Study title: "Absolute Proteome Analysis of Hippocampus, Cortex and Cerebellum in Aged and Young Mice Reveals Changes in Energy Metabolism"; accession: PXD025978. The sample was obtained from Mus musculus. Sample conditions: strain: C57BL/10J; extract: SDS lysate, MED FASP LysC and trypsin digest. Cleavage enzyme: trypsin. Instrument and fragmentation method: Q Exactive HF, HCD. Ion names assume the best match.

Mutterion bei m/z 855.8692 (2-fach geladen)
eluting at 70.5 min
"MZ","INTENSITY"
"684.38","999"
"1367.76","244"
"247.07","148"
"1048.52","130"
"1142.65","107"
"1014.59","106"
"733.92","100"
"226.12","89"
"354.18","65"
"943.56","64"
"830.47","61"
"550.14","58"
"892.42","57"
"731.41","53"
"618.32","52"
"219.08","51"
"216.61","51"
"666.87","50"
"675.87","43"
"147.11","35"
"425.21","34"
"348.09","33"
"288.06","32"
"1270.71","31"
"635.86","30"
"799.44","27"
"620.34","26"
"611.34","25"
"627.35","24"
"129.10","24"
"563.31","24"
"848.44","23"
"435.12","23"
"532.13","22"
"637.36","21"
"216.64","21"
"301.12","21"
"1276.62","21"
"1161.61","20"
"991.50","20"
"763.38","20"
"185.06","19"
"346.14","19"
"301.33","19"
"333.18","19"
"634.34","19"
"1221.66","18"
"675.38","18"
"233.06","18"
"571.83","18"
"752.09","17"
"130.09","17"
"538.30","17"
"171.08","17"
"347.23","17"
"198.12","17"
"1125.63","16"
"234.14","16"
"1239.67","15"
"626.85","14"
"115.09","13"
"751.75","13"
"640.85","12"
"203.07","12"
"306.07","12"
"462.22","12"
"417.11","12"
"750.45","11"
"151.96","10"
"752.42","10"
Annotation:
- y1+ +K, 147.11
- y2+ +S, 234.14
- y3+ +L, 347.23
- y5+ +SE, 563.31
- y6+ +A, 634.34
- y7+ +E, 763.38
- y8+ +E, 892.42
- y9+ +V, 991.50
- y10+ +G, 1048.52
- y11+ +I, 1161.61
- y12+ +D, 1276.62
- b2+ +DS, 203.07
- b3+ +C, 306.07
- b4+ +E, 435.12
- b5+ +D, 550.14
- y1-H2O+, 129.10
- y1-NH3+, 130.09
- b2-H2O+, 185.06
- b3-H2O+, 288.06
- b4-H2O+, 417.11
- b5-H2O+, 532.13
Potential peptides: {"DSCEDIGVEEASELSK": 0.99}
Modifications: none
Formula: C68H111N17O32S
Calculated monoisotopic mass: 1709.7302 Da
Cleavages seen: 13 of 15
Protein match: Adenylate cyclase type 9 (Adcy9, P51830)
Species: Mus musculus